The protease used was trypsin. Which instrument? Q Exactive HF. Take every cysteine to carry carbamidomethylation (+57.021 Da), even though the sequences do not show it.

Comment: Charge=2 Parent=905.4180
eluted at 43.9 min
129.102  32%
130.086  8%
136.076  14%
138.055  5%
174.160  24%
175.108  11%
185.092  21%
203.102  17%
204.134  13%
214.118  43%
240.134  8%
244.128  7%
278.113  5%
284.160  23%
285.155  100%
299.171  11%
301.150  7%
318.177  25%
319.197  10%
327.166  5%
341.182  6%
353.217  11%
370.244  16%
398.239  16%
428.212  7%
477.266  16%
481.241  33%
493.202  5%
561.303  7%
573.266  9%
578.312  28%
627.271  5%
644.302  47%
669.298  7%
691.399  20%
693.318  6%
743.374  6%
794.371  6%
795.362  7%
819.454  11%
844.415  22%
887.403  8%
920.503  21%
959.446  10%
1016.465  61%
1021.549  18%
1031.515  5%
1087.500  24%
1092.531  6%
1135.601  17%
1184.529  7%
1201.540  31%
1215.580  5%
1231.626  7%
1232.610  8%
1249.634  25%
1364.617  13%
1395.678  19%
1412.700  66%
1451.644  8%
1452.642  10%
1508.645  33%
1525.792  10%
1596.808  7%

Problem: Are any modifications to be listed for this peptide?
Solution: No, none.

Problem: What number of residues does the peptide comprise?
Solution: The peptide has 17 residues.

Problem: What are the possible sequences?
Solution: TTVGSYNAGDTVYYNGK (high)

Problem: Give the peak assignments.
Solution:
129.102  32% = y1-H2O
130.086  8% = y1-NH3
136.076  14% = imm(Y)
138.055  5% = n/a
174.160  24% = n/a
175.108  11% = a2
185.092  21% = b2-H2O
203.102  17% = b2
204.134  13% = y2
214.118  43% = n/a
240.134  8% = n/a
244.128  7% = int(VGS)
278.113  5% = int(YN)
284.160  23% = b3-H2O
285.155  100% = n/a
299.171  11% = n/a
301.150  7% = y3-NH3
318.177  25% = y3
319.197  10% = n/a
327.166  5% = n/a
341.182  6% = b4-H2O
353.217  11% = n/a
370.244  16% = n/a
398.239  16% = n/a
428.212  7% = b5-H2O
477.266  16% = n/a
481.241  33% = y4
493.202  5% = n/a
561.303  7% = n/a
573.266  9% = n/a
578.312  28% = n/a
627.271  5% = y5-NH3
644.302  47% = y5
669.298  7% = n/a
691.399  20% = n/a
693.318  6% = n/a
743.374  6% = y6
794.371  6% = b8
795.362  7% = y15-H2O++
819.454  11% = n/a
844.415  22% = y7
887.403  8% = n/a
920.503  21% = n/a
959.446  10% = y8
1016.465  61% = y9
1021.549  18% = n/a
1031.515  5% = n/a
1087.500  24% = y10
1092.531  6% = n/a
1135.601  17% = n/a
1184.529  7% = y11-NH3
1201.540  31% = y11
1215.580  5% = n/a
1231.626  7% = n/a
1232.610  8% = n/a
1249.634  25% = n/a
1364.617  13% = y12
1395.678  19% = n/a
1412.700  66% = n/a
1451.644  8% = y13
1452.642  10% = y13 M+1
1508.645  33% = y14
1525.792  10% = n/a
1596.808  7% = n/a

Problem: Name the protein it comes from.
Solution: Cell wall hydrolase (NAB2_3456, A0AAW3RB42, Lactiplantibacillus plantarum), residues 589 to 605 (shared; other genes: 3).

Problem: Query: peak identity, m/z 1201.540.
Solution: m/z 1201.540 is due to y11, that is, the last 11 residues (NAGDTVYYNGK), charge 1+.

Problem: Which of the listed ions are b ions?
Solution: b2 and b8.

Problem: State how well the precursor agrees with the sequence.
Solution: The calculated m/z equals 905.4181; accordingly, the error equals -0.1 ppm.